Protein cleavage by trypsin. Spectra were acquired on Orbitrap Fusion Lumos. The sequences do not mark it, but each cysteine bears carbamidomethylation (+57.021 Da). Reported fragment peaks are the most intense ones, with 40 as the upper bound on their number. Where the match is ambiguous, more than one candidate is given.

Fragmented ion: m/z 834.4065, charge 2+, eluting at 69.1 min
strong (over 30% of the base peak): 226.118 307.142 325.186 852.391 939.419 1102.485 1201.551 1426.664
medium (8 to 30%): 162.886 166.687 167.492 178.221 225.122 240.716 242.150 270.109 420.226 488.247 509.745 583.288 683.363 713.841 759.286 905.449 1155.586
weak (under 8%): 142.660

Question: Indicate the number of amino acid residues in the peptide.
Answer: Its length is 14 residues.

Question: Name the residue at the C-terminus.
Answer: Residue: lysine (K).

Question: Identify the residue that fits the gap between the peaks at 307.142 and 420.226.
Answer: A gap of 113.084 fits leucine or isoleucine (L/I), residue mass 113.084.

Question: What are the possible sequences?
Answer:
* LQPQVYSPGDYICK (confidence 99%)

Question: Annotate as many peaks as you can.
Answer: b2-17 = 225.12, internal-QP = 226.12, b2 = 242.15, internal-PGD = 270.11, y2 = 307.14, internal-PQV = 325.19, y3 = 420.23, internal-PQVY = 488.25, y4 = 583.29, y12^2 = 713.84, y7 = 852.39, y8 = 939.42, y9 = 1102.49, y10 = 1201.55, y12 = 1426.66

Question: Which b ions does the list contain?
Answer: b2.

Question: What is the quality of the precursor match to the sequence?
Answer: Compared with the calculated m/z (834.4085), the error amounts to -2.4 ppm.

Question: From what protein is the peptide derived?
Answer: Cyclic nucleotide-gated channel alpha-1 (CNGA1, P29973), residues 491 to 504.

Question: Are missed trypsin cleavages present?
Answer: No site was missed.